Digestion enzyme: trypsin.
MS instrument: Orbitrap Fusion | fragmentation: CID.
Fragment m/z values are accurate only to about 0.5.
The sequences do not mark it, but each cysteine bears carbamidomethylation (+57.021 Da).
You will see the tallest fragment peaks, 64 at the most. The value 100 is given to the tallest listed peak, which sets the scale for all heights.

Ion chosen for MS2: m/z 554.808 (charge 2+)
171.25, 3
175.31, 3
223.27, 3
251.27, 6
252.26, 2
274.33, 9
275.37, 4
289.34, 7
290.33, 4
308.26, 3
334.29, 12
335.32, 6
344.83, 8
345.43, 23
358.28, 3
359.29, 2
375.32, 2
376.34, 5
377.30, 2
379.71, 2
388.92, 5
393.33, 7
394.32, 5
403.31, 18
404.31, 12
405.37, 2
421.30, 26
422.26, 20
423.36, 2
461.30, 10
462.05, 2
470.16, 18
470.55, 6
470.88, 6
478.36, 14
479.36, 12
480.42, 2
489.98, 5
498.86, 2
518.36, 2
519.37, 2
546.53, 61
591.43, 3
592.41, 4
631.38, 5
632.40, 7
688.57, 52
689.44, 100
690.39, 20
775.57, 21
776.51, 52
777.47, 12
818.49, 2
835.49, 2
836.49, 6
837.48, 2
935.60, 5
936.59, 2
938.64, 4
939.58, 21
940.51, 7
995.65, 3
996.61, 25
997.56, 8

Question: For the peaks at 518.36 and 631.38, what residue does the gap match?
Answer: Observed 113.02, residue mass 113.08, matched to leucine or isoleucine (L/I).

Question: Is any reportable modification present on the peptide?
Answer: No, there is none to report.

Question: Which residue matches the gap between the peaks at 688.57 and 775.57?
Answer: Measured gap 87.00 versus residue mass 87.03: a match to serine (S).

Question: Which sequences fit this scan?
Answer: IGYSPIGFVR (confidence 0.99)

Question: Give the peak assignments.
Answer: b2 171.25; y1 175.31; y2 274.33; b3 334.29; y6++ 344.83; a4 393.33; b4-H2O or y3-H2O 403.31; b4 or y3 421.30; y8++ 470.16; y4 478.36; b5 518.36; y5 591.43; b6 631.38; y6 688.57; y7 775.57; b8 835.49; y8 938.64; y9 995.65

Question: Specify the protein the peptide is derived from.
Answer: Tr-type G domain-containing protein (AB1Y20_019518, A0AB34JRC3), residues 376 to 385.

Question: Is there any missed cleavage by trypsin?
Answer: There are none.